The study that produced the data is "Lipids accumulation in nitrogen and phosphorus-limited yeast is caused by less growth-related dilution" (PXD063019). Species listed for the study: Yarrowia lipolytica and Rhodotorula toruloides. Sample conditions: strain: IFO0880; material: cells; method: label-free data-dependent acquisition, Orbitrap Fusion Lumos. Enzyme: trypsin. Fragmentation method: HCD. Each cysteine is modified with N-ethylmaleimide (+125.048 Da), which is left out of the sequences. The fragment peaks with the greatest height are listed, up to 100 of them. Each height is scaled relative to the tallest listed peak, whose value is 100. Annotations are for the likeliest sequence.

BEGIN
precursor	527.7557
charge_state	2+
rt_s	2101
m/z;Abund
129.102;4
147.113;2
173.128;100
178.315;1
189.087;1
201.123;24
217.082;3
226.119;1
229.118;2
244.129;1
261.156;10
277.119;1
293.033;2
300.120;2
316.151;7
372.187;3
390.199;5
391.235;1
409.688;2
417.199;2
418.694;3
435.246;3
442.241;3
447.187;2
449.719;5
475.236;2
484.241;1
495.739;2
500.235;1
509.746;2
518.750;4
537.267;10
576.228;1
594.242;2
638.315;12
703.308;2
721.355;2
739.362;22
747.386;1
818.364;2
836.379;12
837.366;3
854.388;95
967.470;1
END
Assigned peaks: 129.10 = y1-H2O | 147.11 = y1 | 173.13 = a2 | 189.09 = internal DT-CO | 201.12 = b2 | 217.08 = internal DT | 229.12 = internal LD | 244.13 = y2-NH3 | 261.16 = y2 | 277.12 = internal FE | 316.15 = b3 | 372.19 = y3-H2O | 390.20 = y3 | 417.20 = b4 | 418.69 = y7-H2O 2+ | 475.24 = y8-H2O 2+ | 484.24 = y8 2+ | 500.24 = b5-H2O | 518.75 = parent-H2O 2+ | 537.27 = y4 | 638.32 = y5 | 721.36 = y6-H2O | 739.36 = y6 | 836.38 = y7-H2O | 837.37 = y7-NH3 | 854.39 = y7 | 967.47 = y8
What it could be:
* SLDTTFENK (almost certain)
Elemental formula: C45H71N11O18
Calculated monoisotopic mass: 1053.4979 Da
Matched intensity: 91%
Termini: one end was not made by the enzyme